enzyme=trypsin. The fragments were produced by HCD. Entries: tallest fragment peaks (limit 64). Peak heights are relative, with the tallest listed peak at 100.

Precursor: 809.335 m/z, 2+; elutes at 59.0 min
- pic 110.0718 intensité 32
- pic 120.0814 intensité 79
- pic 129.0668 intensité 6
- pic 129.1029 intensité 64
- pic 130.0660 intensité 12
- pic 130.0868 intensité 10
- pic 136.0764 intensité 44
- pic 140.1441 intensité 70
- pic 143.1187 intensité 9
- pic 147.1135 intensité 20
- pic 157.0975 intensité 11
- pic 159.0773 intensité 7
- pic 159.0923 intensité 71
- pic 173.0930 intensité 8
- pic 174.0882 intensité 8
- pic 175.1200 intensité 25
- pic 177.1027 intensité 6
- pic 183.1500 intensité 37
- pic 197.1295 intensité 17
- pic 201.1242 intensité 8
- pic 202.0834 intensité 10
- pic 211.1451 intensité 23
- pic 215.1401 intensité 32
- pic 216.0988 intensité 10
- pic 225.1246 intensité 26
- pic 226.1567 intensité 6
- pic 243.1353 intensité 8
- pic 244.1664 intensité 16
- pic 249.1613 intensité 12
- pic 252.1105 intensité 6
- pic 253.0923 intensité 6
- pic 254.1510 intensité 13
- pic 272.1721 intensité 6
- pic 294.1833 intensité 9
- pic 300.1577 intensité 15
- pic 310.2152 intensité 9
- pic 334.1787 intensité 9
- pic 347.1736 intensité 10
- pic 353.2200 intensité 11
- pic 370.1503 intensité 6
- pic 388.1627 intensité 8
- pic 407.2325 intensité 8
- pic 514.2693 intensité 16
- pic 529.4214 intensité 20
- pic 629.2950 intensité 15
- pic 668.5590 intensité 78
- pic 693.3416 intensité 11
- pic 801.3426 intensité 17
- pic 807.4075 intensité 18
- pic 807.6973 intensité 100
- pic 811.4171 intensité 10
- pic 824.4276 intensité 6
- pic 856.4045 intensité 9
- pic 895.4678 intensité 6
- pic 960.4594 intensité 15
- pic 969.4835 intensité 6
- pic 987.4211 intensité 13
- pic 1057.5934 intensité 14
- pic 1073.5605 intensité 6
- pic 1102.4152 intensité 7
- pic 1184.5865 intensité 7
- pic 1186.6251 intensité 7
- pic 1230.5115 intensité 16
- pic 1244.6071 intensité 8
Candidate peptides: {"NSWGADWGDDGYFK": 0.99}
Molecular formula: C74H92N18O24; Calculated monoisotopic mass: 1616.6532 Da; Cleavages seen: 8 of 13; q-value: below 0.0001; Measured neutral mass: 1616.655 Da; Order not shown by the fragments: N1-S2, G4-D6, G8-D9, G11-Y12
Fragment annotation:
- pic 110.0718 intensité 32 unassigned
- pic 120.0814 intensité 79 Imm-F
- pic 129.0668 intensité 6 unassigned
- pic 129.1029 intensité 64 y_1-H2O
- pic 130.0660 intensité 12 unassigned
- pic 130.0868 intensité 10 y_1-NH3
- pic 136.0764 intensité 44 Imm-Y
- pic 140.1441 intensité 70 unassigned
- pic 143.1187 intensité 9 unassigned
- pic 147.1135 intensité 20 y_1
- pic 157.0975 intensité 11 unassigned
- pic 159.0773 intensité 7 unassigned
- pic 159.0923 intensité 71 Imm-W
- pic 173.0930 intensité 8 unassigned
- pic 174.0882 intensité 8 a_2
- pic 175.1200 intensité 25 unassigned
- pic 177.1027 intensité 6 unassigned
- pic 183.1500 intensité 37 unassigned
- pic 197.1295 intensité 17 unassigned
- pic 201.1242 intensité 8 unassigned
- pic 202.0834 intensité 10 b_2
- pic 211.1451 intensité 23 unassigned
- pic 215.1401 intensité 32 unassigned
- pic 216.0988 intensité 10 unassigned
- pic 225.1246 intensité 26 unassigned
- pic 226.1567 intensité 6 unassigned
- pic 243.1353 intensité 8 unassigned
- pic 244.1664 intensité 16 unassigned
- pic 249.1613 intensité 12 unassigned
- pic 252.1105 intensité 6 unassigned
- pic 253.0923 intensité 6 unassigned
- pic 254.1510 intensité 13 unassigned
- pic 272.1721 intensité 6 unassigned
- pic 294.1833 intensité 9 y_2
- pic 300.1577 intensité 15 unassigned
- pic 310.2152 intensité 9 unassigned
- pic 334.1787 intensité 9 unassigned
- pic 347.1736 intensité 10 unassigned
- pic 353.2200 intensité 11 unassigned
- pic 370.1503 intensité 6 b_3-H2O
- pic 388.1627 intensité 8 b_3
- pic 407.2325 intensité 8 unassigned
- pic 514.2693 intensité 16 y_4
- pic 529.4214 intensité 20 unassigned
- pic 629.2950 intensité 15 y_5
- pic 668.5590 intensité 78 unassigned
- pic 693.3416 intensité 11 unassigned
- pic 801.3426 intensité 17 y_7
- pic 807.4075 intensité 18 unassigned
- pic 807.6973 intensité 100 unassigned
- pic 811.4171 intensité 10 unassigned
- pic 824.4276 intensité 6 unassigned
- pic 856.4045 intensité 9 unassigned
- pic 895.4678 intensité 6 unassigned
- pic 960.4594 intensité 15 unassigned
- pic 969.4835 intensité 6 unassigned
- pic 987.4211 intensité 13 y_8
- pic 1057.5934 intensité 14 unassigned
- pic 1073.5605 intensité 6 unassigned
- pic 1102.4152 intensité 7 unassigned
- pic 1184.5865 intensité 7 unassigned
- pic 1186.6251 intensité 7 unassigned
- pic 1230.5115 intensité 16 y_11
- pic 1244.6071 intensité 8 unassigned